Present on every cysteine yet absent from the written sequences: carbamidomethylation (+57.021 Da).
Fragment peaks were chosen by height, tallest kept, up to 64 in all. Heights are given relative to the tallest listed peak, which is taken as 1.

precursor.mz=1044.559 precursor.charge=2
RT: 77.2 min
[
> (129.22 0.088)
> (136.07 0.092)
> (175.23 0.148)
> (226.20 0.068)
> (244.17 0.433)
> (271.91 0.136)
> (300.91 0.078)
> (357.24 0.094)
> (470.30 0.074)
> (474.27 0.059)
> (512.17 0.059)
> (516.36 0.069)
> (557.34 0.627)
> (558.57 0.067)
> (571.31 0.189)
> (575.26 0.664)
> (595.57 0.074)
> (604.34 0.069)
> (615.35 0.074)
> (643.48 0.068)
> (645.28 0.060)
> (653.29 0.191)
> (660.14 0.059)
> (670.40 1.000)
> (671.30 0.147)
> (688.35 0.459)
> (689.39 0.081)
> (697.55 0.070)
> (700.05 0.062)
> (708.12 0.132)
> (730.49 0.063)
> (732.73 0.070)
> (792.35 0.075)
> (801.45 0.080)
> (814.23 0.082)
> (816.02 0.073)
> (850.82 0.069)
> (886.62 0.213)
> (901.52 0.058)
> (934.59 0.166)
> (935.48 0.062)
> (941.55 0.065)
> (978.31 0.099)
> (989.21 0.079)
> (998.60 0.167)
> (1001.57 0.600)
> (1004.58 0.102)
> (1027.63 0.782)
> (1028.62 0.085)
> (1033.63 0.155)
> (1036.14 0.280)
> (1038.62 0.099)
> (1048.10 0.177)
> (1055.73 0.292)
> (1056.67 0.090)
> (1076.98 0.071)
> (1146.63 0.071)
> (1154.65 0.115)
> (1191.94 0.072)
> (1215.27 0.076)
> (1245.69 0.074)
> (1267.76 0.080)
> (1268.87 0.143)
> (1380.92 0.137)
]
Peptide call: DNVEHLLLVGGPNDVVIER
Confidence: 0.99
Alternatives: none
Calculated monoisotopic mass: 2087.1011 Da; Protein: Flagellar biosynthesis protein FliO (KEC54_14715, A0AAX3W8U3); Species: Methylorubrum extorquens; Measured neutral mass: 2087.103 Da; Order taken from the database: D1-E4, H5-L6, P12-N13, V16-E18
Labelled peaks:
175.23	y1
516.36	y4
615.35	y5
730.49	y6
816.02	y15(2+)
934.59	b8
935.48	b8 M+1
941.55	y8
978.31	y18-H2O(2+)
998.60	y9
1033.63	b9
1038.62	y10-NH3
1055.73	y10
1056.67	y10 M+1
1154.65	y11
1267.76	y12
1380.92	y13

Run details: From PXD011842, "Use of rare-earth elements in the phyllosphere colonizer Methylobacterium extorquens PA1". Organism: Methylorubrum extorquens PA1. Conditions of this sample: strain: PA1; material: bacterial cells. Proteins were digested with trypsin. The peptide ions were fragmented by HCD; the mass spectrometer was Orbitrap Fusion. The fragment scans are low resolution (about ±0.5 m/z).